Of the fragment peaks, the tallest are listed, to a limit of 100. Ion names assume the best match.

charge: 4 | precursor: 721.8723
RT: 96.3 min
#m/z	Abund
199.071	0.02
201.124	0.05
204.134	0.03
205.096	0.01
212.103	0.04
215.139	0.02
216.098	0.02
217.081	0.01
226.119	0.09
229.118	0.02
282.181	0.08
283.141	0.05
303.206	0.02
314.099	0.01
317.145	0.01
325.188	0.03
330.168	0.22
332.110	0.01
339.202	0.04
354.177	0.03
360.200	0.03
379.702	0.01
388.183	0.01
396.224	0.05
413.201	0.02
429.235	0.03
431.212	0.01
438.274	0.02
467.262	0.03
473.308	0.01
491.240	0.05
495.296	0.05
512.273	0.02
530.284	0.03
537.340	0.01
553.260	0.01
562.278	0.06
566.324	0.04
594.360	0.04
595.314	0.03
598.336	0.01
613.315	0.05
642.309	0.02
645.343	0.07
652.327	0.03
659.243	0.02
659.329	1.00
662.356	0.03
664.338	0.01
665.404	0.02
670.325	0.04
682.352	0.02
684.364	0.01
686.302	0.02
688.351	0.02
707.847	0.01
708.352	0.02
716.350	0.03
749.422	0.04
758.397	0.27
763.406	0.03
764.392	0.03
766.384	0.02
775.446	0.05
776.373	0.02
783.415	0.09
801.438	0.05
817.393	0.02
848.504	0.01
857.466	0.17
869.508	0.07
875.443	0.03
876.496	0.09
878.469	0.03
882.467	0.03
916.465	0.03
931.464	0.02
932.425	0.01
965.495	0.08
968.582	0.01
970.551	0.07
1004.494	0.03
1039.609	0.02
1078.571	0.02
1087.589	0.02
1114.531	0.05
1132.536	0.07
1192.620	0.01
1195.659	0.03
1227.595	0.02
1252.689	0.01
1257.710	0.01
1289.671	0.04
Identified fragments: int. SE-H2O 199.07 | b2 201.12 | int. IT 215.14 | int. SQ 216.10 | int. SE 217.08 | int. PQ 226.12 | int. VE 229.12 | b3-H2O 282.18 | int. GPQ 283.14 | int. DSE-H2O 314.10 | int. TSQ 317.15 | y6^2+ 330.17 | int. DSE 332.11 | int. PQL 339.20 | int. QAGP 354.18 | y3 360.20 | y7^2+ 379.70 | int. TSQA 388.18 | int. GPQL 396.22 | b4 429.24 | int. TVET 431.21 | int. PQLV 438.27 | y4 491.24 | b5-H2O 512.27 | b5 530.28 | int. PQLVV 537.34 | y5 562.28 | y11^2+ 598.34 | b6-H2O 613.32 | y6-NH3 642.31 | y6 659.33 | b7 688.35 | y7 758.40 | b8 801.44 | y8 857.47 | b9 916.47 | y9 970.55 | b11-H2O 1114.53 | b11 1132.54 | y11 1195.66 | y12 1252.69
Best hit: VTVETTGIDSEITSQAGPQLVVPAMNAR
Match confidence: 99%
Mods: none
Formula: C122H206N34O44S
Theoretical neutral mass: 2883.4648 Da
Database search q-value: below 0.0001
Source protein: Malate synthase G (glcB, P37330)
Protein positions: 98-125
Protein's organism: Escherichia coli
Observed mass: 2883.460 Da
Order not fixed by the main ion series: V1-T2, V3-E4, T6-G7, S10-E11, I12-A16, P18-Q19, N26-R28

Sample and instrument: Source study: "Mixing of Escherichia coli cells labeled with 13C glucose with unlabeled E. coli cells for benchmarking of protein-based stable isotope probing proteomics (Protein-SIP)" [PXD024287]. Taxon: Escherichia coli. The protease here was trypsin. Precursors were fragmented using HCD; instrument: Q Exactive Plus.